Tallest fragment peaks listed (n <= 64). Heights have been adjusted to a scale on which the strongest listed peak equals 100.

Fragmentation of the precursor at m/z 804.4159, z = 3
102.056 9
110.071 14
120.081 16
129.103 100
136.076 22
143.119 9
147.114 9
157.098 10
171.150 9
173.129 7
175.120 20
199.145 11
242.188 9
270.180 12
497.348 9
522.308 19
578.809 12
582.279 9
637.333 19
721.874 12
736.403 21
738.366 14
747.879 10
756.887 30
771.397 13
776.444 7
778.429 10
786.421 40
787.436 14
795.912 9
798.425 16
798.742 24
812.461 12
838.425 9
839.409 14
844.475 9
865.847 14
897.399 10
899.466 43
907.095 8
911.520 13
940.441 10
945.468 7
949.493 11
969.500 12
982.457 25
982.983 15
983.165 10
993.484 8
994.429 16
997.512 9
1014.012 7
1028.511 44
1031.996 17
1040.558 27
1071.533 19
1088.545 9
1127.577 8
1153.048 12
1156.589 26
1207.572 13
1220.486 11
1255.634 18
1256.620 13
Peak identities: 129.103 a2, 1028.511 y8, 899.466 y7, 756.887 b14^2+, 1156.589 y9, 798.742 prec-17^3+, 136.076 imm Y, 736.403 y6, 175.120 y1, 522.308 y4, 1071.533 y18^2+, 637.333 y5, 1255.634 b12, 771.397 y20^3+, 721.874 y12^2+, 270.180 b3, 969.500 b9, 578.809 y9^2+, 949.493 y16^2+, 747.879 b14-18^2+, 157.098 b2, 242.188 a3, 102.056 imm E, 838.425 b15^2+, 1127.577 b11, 1014.012 y17^2+, 945.468 b17^2+
Peptide call: VGLDELARDASQKEYVDALYR (prob. 99%)
Molecular formula: C105H167N29O36 | Calculated mass: 2410.2129 Da | Precursor error: +5.4 ppm | Matched intensity: 54% | Cleavages seen: 14 of 20 | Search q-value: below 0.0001 | Source protein: Chemotaxis protein CheA (cheA-3, Q72AC5) | Location: 451-471

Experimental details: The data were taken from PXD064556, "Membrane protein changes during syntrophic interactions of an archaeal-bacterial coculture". Species in the dataset: Nitratidesulfovibrio vulgaris str. Hildenborough and Methanococcus maripaludis S2. Experimental condition: material: whole cells; medium: CCMA medium, anaerobic, 37 °C; time: stationary phase. Digest: trypsin. The peptide ions were fragmented by HCD; the mass spectrometer was Orbitrap Exploris 480.